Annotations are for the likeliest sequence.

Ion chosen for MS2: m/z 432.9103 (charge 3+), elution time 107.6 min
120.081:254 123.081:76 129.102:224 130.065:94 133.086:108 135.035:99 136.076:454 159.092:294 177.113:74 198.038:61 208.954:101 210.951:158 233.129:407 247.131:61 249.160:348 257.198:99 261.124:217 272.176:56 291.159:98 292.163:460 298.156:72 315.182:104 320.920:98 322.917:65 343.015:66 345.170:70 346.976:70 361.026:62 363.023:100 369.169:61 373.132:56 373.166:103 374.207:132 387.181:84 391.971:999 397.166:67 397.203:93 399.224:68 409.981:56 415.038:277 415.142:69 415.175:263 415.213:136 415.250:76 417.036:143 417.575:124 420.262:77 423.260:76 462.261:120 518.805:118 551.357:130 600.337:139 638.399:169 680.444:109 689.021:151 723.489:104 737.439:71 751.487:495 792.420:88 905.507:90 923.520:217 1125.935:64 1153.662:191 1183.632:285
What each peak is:
136.08	immonium Y
159.09	immonium W
233.13	a2
261.12	b2
374.21	b3
420.26	int KKY
423.26	y3
462.26	y6^2
518.81	y7^2
551.36	y4
600.34	y8^2
737.44	y5
923.52	y6
Match: PYLWWKKYI (0.99)
PTMs: none
Chemical formula: C69H93N13O12
Error: +1.9 ppm
Matched intensity: 25%
Bond coverage: 6 of 8
Order not shown by the fragments: K7-I9

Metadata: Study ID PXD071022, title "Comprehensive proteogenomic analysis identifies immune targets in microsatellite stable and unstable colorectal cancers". The sample was prepared from Homo sapiens. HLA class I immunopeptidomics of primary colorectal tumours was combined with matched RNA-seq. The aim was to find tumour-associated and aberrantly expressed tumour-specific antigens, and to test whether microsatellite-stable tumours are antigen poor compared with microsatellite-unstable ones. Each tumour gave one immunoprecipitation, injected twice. Recorded for this sample: material: primary tumor tissue (large intestine); clinical group: colorectal adenocarcinoma; extract: HLA class I peptides (W6/32 immunoprecipitation). Enzyme field: none; sample not digested. The measurements were made on Orbitrap Ascend.